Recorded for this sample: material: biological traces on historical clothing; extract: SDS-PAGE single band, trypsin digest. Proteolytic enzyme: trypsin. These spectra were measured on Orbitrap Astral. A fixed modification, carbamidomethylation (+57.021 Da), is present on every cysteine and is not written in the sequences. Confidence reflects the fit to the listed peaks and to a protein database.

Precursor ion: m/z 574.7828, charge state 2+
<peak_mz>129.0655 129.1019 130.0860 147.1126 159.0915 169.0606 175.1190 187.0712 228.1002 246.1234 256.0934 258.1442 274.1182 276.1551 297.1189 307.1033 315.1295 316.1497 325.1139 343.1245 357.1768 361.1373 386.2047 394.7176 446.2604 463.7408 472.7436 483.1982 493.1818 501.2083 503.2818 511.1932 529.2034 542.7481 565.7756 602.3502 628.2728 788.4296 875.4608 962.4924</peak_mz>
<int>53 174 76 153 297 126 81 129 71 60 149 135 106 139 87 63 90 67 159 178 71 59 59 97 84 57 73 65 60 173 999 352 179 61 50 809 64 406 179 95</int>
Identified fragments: 147.1126 y1 +K, 276.1551 y2 +E, 446.2604 y4 +GI, 503.2818 y5 +G, 602.3502 y6 +V, 788.4296 y7 +W, 394.7176 y7^2+, 875.4608 y8 +S, 962.4924 y9 +S, 187.0712 b2 +EG, 361.1373 b4 +SS, 129.1019 y1-H2O, 130.0860 y1-NH3, 258.1442 y2-H2O, 386.2047 y7-NH3^2+, 472.7436 y9-H2O^2+, 169.0606 b2-H2O, 256.0934 b3-H2O, 343.1245 b4-H2O, 529.2034 b5-H2O, 628.2728 b6-H2O, 565.7756 prec-H2O^2+, 246.1234 SW-CO internal, 274.1182 SW internal, 357.1768 GGIE internal, 159.0915 W immonium
Assignment: EGSSWVGGIEK - confident
Mods: none
Molecular formula: C50H77N13O18
Monoisotopic mass: 1147.5510 Da
Precursor error: +0.1 ppm
Backbone bonds with an ion: 8 of 10
Neutral mass: 1147.551 Da
Order taken from the database: E1-G2, G8-I9